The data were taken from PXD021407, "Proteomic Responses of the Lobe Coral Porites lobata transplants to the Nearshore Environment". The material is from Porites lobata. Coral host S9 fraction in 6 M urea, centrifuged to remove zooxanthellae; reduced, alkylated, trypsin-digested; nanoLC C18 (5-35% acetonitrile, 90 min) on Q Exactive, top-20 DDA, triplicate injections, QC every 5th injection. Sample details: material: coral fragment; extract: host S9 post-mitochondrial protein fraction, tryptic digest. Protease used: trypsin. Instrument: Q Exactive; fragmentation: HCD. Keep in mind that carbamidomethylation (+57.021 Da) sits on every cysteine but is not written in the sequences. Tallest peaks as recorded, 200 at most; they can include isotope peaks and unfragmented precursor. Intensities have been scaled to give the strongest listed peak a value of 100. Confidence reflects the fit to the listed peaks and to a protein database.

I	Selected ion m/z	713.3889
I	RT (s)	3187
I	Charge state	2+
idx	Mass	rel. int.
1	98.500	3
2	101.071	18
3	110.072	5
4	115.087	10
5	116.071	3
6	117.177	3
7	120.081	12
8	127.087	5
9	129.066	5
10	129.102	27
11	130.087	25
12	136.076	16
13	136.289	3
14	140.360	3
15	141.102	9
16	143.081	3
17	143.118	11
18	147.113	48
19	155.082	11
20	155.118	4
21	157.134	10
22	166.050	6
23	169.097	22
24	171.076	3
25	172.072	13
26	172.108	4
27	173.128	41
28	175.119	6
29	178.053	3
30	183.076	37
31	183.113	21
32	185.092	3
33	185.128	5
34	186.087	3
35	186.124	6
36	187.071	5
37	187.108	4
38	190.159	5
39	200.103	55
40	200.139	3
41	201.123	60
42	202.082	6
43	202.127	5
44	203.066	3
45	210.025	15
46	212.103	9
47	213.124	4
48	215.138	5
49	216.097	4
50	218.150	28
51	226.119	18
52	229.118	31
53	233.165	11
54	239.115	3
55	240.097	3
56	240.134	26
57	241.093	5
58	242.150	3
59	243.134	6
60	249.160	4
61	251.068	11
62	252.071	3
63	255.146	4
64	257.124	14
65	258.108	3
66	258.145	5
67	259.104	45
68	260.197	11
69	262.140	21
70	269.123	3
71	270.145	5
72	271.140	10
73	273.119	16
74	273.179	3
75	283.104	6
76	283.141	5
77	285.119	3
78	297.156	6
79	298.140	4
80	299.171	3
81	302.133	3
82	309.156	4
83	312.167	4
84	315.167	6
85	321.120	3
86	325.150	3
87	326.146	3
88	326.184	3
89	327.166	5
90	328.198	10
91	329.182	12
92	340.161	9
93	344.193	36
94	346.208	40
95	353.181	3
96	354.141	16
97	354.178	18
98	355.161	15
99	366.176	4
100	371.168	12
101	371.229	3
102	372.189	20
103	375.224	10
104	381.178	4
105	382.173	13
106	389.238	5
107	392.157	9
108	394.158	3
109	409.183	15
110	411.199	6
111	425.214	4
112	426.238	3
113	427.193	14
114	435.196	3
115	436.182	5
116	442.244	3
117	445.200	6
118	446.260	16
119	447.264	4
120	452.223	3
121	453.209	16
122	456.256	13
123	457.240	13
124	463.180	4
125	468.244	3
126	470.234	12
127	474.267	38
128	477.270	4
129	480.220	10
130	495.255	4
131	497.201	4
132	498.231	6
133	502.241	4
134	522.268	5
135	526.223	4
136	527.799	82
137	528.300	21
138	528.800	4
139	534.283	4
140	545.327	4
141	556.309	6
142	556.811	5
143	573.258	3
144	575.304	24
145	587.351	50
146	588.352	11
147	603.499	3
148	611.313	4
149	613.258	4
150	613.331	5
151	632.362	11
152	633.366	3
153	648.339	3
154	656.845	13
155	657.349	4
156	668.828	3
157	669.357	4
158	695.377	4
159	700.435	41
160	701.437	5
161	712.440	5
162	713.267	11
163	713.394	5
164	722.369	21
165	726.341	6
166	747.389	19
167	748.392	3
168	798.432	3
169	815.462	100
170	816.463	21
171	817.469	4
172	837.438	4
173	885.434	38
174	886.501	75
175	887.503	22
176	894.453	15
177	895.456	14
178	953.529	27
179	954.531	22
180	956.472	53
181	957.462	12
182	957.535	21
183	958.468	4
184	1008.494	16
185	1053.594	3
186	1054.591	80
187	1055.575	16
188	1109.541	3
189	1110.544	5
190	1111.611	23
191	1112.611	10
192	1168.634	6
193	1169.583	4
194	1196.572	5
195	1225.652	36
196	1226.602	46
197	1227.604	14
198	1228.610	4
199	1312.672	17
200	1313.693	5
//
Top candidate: ISGGGPAADILQQAK
Probability correct: 0.99
Runners-up: none
Mods: none; Theoretical neutral mass: 1424.7623 Da; Mass error: +0.6 ppm; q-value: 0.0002; Measured neutral mass: 1424.763 Da
Peaks accounted for: [(101.071, "immonium Q"), (115.087, "internal-AA-CO"), (127.087, "internal-GP-CO"), (129.102, "y1-H2O"), (130.087, "y1-NH3"), (141.102, "internal-PA-CO"), (143.081, "internal-AA"), (147.113, "y1"), (155.082, "internal-GP"), (169.097, "internal-PA"), (172.072, "internal-GGG"), (172.108, "internal-QA-CO"), (173.128, "a2"), (183.113, "b2-H2O"), (187.071, "internal-AD"), (200.103, "internal-QA"), (200.139, "y2-H2O"), (201.123, "b2"), (202.082, "internal-SGG"), (202.127, "b2 M+1"), (212.103, "internal-GGP"), (218.150, "y2"), (226.119, "internal-GPA"), (229.118, "internal-DI"), (240.134, "b3-H2O"), (242.150, "internal-LQ"), (257.124, "internal-QQ"), (258.108, "internal-AAD"), (258.145, "b3"), (259.104, "internal-SGGG"), (269.123, "internal-GGGP"), (283.141, "internal-GGPA"), (297.156, "b4-H2O"), (315.167, "b4"), (328.198, "y3-H2O"), (329.182, "y3-NH3"), (344.193, "a5"), (346.208, "y3"), (354.178, "b5-H2O"), (355.161, "internal-PAAD"), (372.189, "b5"), (456.256, "y4-H2O"), (457.240, "y4-NH3"), (468.244, "internal-PAADI"), (474.267, "y4"), (522.268, "b7-H2O"), (527.799, "y10^2+"), (528.300, "y10^2+ M+1"), (528.800, "y10^2+ M+2"), (556.309, "y11^2+"), (556.811, "y11^2+ M+1"), (587.351, "y5"), (588.352, "y5 M+1"), (611.313, "b8"), (613.331, "y13^2+"), (648.339, "y14-NH3^2+"), (656.845, "y14^2+"), (657.349, "y14^2+ M+1"), (700.435, "y6"), (701.437, "y6 M+1"), (726.341, "b9"), (798.432, "y7-NH3"), (815.462, "y7"), (816.463, "y7 M+1"), (817.469, "y7 M+2"), (886.501, "y8"), (887.503, "y8 M+1"), (957.535, "y9"), (1054.591, "y10"), (1111.611, "y11"), (1112.611, "y11 M+1"), (1168.634, "y12"), (1225.652, "y13")]